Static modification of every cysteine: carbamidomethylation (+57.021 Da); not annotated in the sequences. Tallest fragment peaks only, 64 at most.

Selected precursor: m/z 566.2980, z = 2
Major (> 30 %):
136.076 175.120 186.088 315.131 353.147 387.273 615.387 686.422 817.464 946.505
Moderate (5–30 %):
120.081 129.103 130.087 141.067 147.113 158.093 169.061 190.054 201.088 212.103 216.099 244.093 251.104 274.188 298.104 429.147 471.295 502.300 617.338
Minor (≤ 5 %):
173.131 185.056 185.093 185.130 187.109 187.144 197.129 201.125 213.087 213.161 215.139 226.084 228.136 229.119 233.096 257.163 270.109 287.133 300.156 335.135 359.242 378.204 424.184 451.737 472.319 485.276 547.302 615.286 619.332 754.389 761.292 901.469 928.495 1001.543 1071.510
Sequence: ANEMALDLVR
Est. probability: 99%
Could also be: none found
PTMs: none | Molecular formula: C47H82N14O16S | Mass error: +5.3 ppm | Intensity explained: 68% | Measured neutral mass: 1130.581 Da
Peak assignments:
a2 158.09
b2-NH3 169.06
y1 175.12
internal AL 185.13
b2 186.09
internal LD-CO 201.13
internal LV 213.16
internal NE-CO 216.10
internal NE-H2O 226.08
internal LD 229.12
internal NE 244.09
y2-NH3 257.16
y2 274.19
a3 287.13
b3-NH3 298.10
internal ALD 300.16
b3 315.13
y3 387.27
b4-NH3 429.15
y4-NH3 485.28
y4 502.30
y5 615.39
y6 686.42
y7 817.46
y8-H2O 928.50
y8 946.51

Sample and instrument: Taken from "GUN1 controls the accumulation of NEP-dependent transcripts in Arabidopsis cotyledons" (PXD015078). Species sampled: Arabidopsis thaliana. Conditions of this sample: strain: Col-0; genotype: wild type; material: seedlings (cotyledons); treatment: none (no lincomycin); time: 6 days after sowing; extract: soluble protein fraction. The protein sample was treated with trypsin for digestion. The data come from Q Exactive.